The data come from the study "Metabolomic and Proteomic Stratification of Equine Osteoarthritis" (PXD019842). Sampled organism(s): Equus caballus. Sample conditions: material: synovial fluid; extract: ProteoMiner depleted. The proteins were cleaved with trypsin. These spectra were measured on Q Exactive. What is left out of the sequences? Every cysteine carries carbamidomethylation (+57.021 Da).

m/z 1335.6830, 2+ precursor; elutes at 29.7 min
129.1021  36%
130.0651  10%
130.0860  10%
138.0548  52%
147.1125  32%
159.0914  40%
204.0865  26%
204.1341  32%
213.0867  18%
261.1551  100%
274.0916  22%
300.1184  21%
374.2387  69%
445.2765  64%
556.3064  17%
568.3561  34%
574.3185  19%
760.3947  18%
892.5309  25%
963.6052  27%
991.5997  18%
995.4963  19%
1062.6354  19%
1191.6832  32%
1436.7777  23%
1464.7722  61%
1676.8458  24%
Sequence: VLRAQPVQVAEGSEPDSFWEALGGK (confidence 0.99)
Molecular formula: C119H184N32O38
Calculated mass: 2669.3449 Da
Backbone bonds with an ion: 14 of 24
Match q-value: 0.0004
Observed mass: 2669.351 Da
Residues whose order the peaks leave open: V1-Q5, P6-Q8, G12-E14, P15-D16, S17-F18
Ions assigned: y1 147.1125, y2 204.1341, y3 261.1551, y4 374.2387, y5 445.2765, y6 574.3185, y7 760.3947, b5 568.3561, b8 892.5309, b9 991.5997, b10 1062.6354, b11 1191.6832, b14 1464.7722, b16 1676.8458, y1-H2O 129.1021, y1-NH3 130.0860, y6-H2O 556.3064, a9 963.6052, a14 1436.7777, int(PD) 213.0867, int(PDS) 300.1184, Imm-W 159.0914